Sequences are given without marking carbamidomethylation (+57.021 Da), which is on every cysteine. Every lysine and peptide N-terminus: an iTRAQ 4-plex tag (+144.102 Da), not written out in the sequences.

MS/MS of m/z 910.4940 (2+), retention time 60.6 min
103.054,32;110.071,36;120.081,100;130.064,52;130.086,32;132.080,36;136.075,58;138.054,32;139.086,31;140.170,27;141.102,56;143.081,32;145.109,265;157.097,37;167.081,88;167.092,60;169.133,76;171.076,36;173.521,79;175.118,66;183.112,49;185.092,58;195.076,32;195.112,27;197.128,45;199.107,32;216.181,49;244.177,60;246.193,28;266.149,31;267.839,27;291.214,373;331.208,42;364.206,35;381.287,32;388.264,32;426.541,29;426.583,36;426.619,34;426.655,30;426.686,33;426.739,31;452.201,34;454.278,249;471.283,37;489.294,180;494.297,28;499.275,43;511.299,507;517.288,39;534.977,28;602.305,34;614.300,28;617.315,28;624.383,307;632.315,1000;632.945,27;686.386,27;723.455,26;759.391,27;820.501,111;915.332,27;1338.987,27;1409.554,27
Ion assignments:
291.214 → y1
454.278 → y2
511.299 → y3
624.383 → y4
723.455 → y5
820.501 → y6
244.177 → b1
331.208 → b2
517.288 → b3
632.315 → b4
499.275 → b3-18
614.300 → b4-18
216.181 → a1
489.294 → a3
157.097 → int. PS-28
167.081 → int. PS-18
169.133 → int. PV-28
185.092 → int. PS
197.128 → int. PV
494.297 → int. PSPVL
136.075 → Imm-Y
145.109 → tag ion
Ranked matches:
1. VSWDPSPSPVLGYK (99%)
Theoretical neutral mass: 1818.9760 Da; Precursor error: -1.4 ppm; Intensity explained: 70%; Backbone bonds with an ion: 10 of 13; Organism: Homo sapiens; Observed mass: 1818.973 Da

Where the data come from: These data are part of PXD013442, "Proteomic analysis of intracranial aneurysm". The biological source of the sample is Homo sapiens. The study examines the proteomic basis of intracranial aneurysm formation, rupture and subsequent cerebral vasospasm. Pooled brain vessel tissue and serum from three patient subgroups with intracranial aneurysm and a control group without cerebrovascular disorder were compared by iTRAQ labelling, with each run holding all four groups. Sample details: material: brain vessel tissue; groups in itraq mix: control and three intracranial aneurysm subgroups (pooled). The protein sample was treated with trypsin for digestion. Instrument: LTQ Orbitrap (fragmentation by HCD).